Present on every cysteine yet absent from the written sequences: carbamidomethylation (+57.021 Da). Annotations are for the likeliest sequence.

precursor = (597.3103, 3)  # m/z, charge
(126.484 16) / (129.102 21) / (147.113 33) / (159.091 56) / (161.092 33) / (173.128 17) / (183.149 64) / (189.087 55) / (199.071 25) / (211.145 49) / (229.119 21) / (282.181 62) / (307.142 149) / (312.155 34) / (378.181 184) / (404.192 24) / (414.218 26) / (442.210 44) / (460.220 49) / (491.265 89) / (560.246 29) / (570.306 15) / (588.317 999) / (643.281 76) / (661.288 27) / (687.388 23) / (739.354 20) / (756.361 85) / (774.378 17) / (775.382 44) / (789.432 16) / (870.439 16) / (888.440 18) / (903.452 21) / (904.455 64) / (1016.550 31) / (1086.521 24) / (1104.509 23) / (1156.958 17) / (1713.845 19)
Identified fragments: 147.11 -> y1 +K, 307.14 -> y2 +C, 378.18 -> y3 +A, 491.27 -> y4 +L, 588.32 -> y5 +P, 687.39 -> y6 +V, 903.45 -> y8 +DT, 1016.55 -> y9 +L, 189.09 -> b2 +TS, 560.25 -> b5 +GWQ, 661.29 -> b6 +T, 774.38 -> b7 +L, 129.10 -> y1-H2O, 643.28 -> b6-H2O, 756.36 -> b7-H2O, 870.44 -> b8-NH3, 161.09 -> a2, 183.15 -> internal PL-CO, 211.15 -> internal PL, 229.12 -> internal LD, 282.18 -> internal PLA, 442.21 -> internal PLAC, 159.09 -> imm. W
Top hit: TSGWQTLLDTVPLACK
Probability: 0.99
Modifications: only the fixed ones
Chemical formula: C79H128N20O25S
Mass error: +0.6 ppm
Share of listed intensity explained: 83%
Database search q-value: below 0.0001
Order not fixed by the main ion series: T1-S2, G3-Q5, D9-T10

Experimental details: Sample organism: Sordaria macrospora. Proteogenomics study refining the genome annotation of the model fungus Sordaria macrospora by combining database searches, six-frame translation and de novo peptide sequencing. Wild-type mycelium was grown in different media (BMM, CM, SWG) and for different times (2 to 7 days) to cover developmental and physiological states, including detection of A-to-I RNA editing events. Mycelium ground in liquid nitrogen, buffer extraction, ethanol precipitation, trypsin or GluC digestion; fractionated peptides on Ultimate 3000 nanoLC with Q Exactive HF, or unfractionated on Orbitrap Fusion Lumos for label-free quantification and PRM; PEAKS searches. Experimental condition: strain: R19027 (wild type); genotype: wild type; genome: PRJNA391581; material: mycelium; time: 7 days; medium: BMM liquid medium; method: trypsin digestion, pH 8. Digestion: trypsin.